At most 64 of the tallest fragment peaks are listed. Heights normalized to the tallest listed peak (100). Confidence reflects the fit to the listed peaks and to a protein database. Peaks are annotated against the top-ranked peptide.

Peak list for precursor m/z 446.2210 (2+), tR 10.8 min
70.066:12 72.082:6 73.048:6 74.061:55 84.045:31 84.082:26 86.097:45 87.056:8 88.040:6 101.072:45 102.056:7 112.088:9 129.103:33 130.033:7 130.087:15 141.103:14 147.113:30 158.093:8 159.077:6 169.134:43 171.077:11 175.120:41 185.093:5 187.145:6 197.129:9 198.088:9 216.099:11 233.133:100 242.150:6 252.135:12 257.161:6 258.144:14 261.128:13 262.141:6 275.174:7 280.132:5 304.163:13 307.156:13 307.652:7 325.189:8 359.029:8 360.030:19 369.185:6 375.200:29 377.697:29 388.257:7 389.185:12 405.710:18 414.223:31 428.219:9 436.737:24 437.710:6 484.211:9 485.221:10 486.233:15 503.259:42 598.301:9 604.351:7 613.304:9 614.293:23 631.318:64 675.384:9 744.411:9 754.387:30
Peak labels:
  84.045 immonium E-H2O
  86.097 immonium L/I
  101.072 immonium Q
  102.056 immonium E
  112.088 immonium R-NH3
  158.093 y1-NH3
  175.120 y1
  197.129 b2-CH4SO
  233.133 a2
  242.150 internal LQ
  252.135 y4 2+
  261.128 b2
  304.163 y2
  307.156 y5-H2O 2+
  307.652 y5-NH3 2+
  325.189 b3-CH4SO
  375.200 y3
  389.185 b3
  414.223 parent-CH4SO 2+
  437.710 parent-NH3 2+
  486.233 y4-NH3
  503.259 y4
  613.304 y5-H2O
  614.293 y5-NH3
  631.318 y5
Leading candidate: M[Oxidation]LQQAER (99%)
Mods: oxidation on M1; Formula: C35H62N12O13S; Matched intensity: 52%; Backbone bonds with an ion: 5 of 6; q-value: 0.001; Protein match: Plastin-2 (LCP1, P13796); Residues: 337-343; Species: Homo sapiens; Specificity: one end was not made by the enzyme; Order not fixed by the main ion series: M1-L2

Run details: The sample comes from Homo sapiens. Recorded for this sample: time: 7 h; method: label-free. Cleaved with trypsin. Tandem mass spectra were obtained by HCD.